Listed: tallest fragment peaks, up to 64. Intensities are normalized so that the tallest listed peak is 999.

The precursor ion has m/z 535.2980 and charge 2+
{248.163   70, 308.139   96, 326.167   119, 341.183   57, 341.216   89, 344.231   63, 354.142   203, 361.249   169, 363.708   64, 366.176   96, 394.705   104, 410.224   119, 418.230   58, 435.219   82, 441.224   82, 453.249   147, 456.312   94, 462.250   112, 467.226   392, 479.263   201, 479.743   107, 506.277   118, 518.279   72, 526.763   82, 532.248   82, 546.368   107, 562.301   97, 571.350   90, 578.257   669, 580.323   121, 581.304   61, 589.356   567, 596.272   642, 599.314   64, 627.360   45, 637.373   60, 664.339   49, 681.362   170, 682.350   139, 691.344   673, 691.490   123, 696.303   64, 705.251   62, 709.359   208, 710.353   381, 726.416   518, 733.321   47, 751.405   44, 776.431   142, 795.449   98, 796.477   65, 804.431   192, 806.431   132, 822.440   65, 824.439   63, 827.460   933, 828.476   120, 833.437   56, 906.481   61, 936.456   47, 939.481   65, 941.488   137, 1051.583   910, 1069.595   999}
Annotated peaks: 248.163 y2 +TK, 361.249 y3 +I, 589.356 y5 +DI, 726.416 y6 +H, 363.708 y6^2, 827.460 y7 +T, 596.272 b5, 709.359 b6 +I, 822.440 b7 +I, 462.250 b8^2 +T, 456.312 y4-H2O, 571.350 y5-H2O, 326.167 b3-H2O, 578.257 b5-H2O, 691.344 b6-H2O, 804.431 b7-H2O, 453.249 b8-H2O^2, 681.362 a6, 1069.595 prec, 354.142 int(THD), 467.226 int(LTHD), 479.263 int(HDII)
Candidate: ELTHDIITK
Match probability: 99%
Runners-up: none found
Mods: none; Formula: C47H80N12O16; Calculated mass: 1068.5815 Da; Matched intensity: 61%; Cleavages seen: 7 of 8; Protein's organism: Homo sapiens; Observed mass: 1068.581 Da; Peptide ends: one end was not made by the enzyme; Residues the ladder does not order: E1-L2

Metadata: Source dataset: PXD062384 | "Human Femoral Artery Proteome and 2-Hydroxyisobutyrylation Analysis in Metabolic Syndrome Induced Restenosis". The analysed material came from Homo sapiens. The peptides result from digestion with trypsin. Tandem mass spectra were obtained on timsTOF Pro. The software merged each recognised isotope cluster into one peak at charge 1.